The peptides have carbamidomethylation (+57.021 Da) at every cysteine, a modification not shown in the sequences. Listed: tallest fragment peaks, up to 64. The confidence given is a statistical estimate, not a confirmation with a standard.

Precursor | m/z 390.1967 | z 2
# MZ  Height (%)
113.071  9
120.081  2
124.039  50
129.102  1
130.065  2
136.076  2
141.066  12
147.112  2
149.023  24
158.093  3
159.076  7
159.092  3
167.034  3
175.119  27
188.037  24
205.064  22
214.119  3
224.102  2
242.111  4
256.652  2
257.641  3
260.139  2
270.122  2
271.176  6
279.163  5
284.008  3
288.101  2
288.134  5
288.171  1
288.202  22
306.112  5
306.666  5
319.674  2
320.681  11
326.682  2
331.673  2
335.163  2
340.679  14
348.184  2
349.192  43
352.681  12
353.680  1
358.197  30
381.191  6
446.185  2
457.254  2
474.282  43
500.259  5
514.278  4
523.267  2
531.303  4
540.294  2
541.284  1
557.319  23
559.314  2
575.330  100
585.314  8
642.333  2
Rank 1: GM[Oxidation]TWLR - 95%
Elemental formula: C34H54N10O9S | Monoisotopic mass: 778.3796 Da | Organism: Homo sapiens | Neutral mass: 778.379 Da | Residues whose order the peaks leave open: G1-M2
Peak identities:
mz,ion
175.12,y1
288.20,y2
474.28,y3
575.33,y4
288.17,y4²⁺
205.06,b2
306.11,b3
158.09,y1-NH3
271.18,y2-NH3
457.25,y3-NH3
557.32,y4-H2O
279.16,y4-H2O²⁺
352.68,y5-H2O²⁺
141.07,b2-CH4SO
288.10,b3-H2O
358.20,precursor-CH4SO²⁺
381.19,precursor-H2O²⁺
260.14,internal TW-CO
270.12,internal TW-H2O
288.13,internal TW
159.09,imm(W)

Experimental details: The material is from Homo sapiens. The enzyme used for digestion was trypsin. Spectra were acquired by HCD fragmentation.